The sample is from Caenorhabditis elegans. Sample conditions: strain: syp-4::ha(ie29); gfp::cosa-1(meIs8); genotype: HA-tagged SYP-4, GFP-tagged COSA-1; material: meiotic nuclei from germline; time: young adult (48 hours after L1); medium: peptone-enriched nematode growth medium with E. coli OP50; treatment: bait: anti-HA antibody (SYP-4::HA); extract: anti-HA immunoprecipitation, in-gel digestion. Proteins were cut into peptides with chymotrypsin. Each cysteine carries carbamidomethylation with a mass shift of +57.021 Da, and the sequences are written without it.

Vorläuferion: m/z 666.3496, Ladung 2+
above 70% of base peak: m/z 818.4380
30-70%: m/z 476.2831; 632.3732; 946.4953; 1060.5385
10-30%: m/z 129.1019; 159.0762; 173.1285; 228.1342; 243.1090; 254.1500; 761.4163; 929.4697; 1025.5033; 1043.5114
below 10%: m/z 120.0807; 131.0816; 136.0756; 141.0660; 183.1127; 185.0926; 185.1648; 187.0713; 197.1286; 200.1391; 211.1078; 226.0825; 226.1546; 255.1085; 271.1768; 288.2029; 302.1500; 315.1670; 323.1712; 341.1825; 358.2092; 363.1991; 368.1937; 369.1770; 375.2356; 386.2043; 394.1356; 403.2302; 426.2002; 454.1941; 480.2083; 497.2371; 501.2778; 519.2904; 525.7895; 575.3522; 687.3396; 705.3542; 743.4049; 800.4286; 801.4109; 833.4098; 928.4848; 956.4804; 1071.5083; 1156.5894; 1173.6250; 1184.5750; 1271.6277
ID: ASLNQGEGVTSRL (confidence 99%)
Modified residues: none
Calculated monoisotopic mass: 1330.6841 Da
Mass error: +0.4 ppm
Explained intensity: 74%
Bond coverage: 10 of 12
Order not fixed by the main ion series: A1-S2, R12-L13
Peak identities: [(131.08, "a2"), (141.07, "b2-H2O"), (159.08, "b2"), (187.07, "internal-GE"), (200.14, "internal-LN-CO"), (228.13, "internal-LN"), (243.11, "internal-NQ"), (254.15, "b3-H2O"), (271.18, "y2-NH3"), (288.20, "y2"), (315.17, "internal-SLN"), (358.21, "y3-NH3"), (368.19, "b4-H2O"), (369.18, "b4-NH3"), (375.24, "y3"), (386.20, "b4"), (476.28, "y4"), (497.24, "b5-NH3"), (575.35, "y5"), (632.37, "y6"), (743.40, "y7-H2O"), (761.42, "y7"), (800.43, "y8-H2O"), (801.41, "y8-NH3"), (818.44, "y8"), (928.48, "y9-H2O"), (929.47, "y9-NH3"), (946.50, "y9"), (1043.51, "y10-NH3"), (1060.54, "y10"), (1156.59, "y11-NH3"), (1173.63, "y11")]